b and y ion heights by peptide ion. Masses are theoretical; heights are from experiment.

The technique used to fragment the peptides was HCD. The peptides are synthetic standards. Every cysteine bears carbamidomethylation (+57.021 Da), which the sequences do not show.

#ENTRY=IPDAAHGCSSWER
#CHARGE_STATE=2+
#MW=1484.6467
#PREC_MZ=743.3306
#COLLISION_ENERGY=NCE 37
mass,Relative,Annotation
175.119,253,y1
326.171,44,b3
468.245,43,b5
509.712,387,y8++
577.273,43,y4
580.749,163,y10++
638.262,48,y11++
664.305,103,y5
686.789,447,y12++
824.336,137,y6
881.357,999,y7
1018.416,548,y8
1089.453,219,y9
1160.490,173,y10
1275.517,260,y11
1372.570,36,y12
END

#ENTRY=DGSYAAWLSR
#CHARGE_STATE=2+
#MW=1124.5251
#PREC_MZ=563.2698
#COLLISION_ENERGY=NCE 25
mass,Relative,Annotation
173.056,98,b2
175.119,81,y1
260.088,240,b3
262.151,254,y2
375.235,316,y3
423.151,101,b4
433.730,63,y7++
477.246,64,y8++
494.188,197,b5
561.314,695,y4
565.225,120,b6
632.352,999,y5
703.389,999,y6
751.305,68,b7
864.389,37,b8
866.452,288,y7
953.484,73,y8
1010.505,28,y9
END

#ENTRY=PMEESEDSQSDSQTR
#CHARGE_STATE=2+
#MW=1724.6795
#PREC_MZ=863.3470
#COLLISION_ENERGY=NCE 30
mass,Relative,Annotation
175.119,245,y1
229.101,783,b2
276.167,236,y2
358.143,798,b3
487.186,657,b4
491.257,652,y4
574.218,302,b5
606.284,200,y5
693.316,655,y6
818.287,678,b7
821.375,259,y7
908.407,827,y8
1023.434,817,y9
1152.476,522,y10
1235.437,300,b11
1239.508,999,y11
1368.551,738,y12
1497.594,814,y13
END

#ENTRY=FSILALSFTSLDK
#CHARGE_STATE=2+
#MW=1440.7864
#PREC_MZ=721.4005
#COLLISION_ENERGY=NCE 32
mass,Relative,Annotation
235.108,427,b2
262.140,155,y2
348.192,209,b3
375.224,132,y3
461.276,79,b4
462.256,270,y4
532.313,61,b5
563.304,251,y5
710.372,483,y6
797.404,829,y7
910.488,663,y8
981.525,999,y9
1094.609,695,y10
1207.693,146,y11
1294.725,97,y12
END

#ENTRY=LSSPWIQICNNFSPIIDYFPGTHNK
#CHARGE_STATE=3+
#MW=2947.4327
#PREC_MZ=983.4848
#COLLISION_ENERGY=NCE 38
mass,Relative,Annotation
147.113,16,y1
201.123,52,b2
261.156,94,y2
288.155,14,b3
327.172,14,y6++
385.208,11,b4
398.215,210,y3
499.262,63,y4
556.284,66,y5
571.287,48,b5
653.337,999,y6
684.372,20,b6
800.405,183,y7
963.468,112,y8
1078.495,137,y9
1191.579,104,y10
1304.663,20,y11
1401.716,106,y12
1488.748,39,y13
END

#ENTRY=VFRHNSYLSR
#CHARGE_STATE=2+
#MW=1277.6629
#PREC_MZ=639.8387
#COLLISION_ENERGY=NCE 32
mass,Relative,Annotation
175.119,999,y1
247.144,95,b2
262.151,108,y2
371.193,176,b6++
403.245,380,b3
438.720,353,y7++
452.725,174,b7++
509.267,187,b8++
516.770,206,y8++
552.783,137,b9++
625.330,194,y5
739.373,360,y6
876.432,819,y7
904.442,151,b7
1017.526,140,b8
1104.558,118,b9
END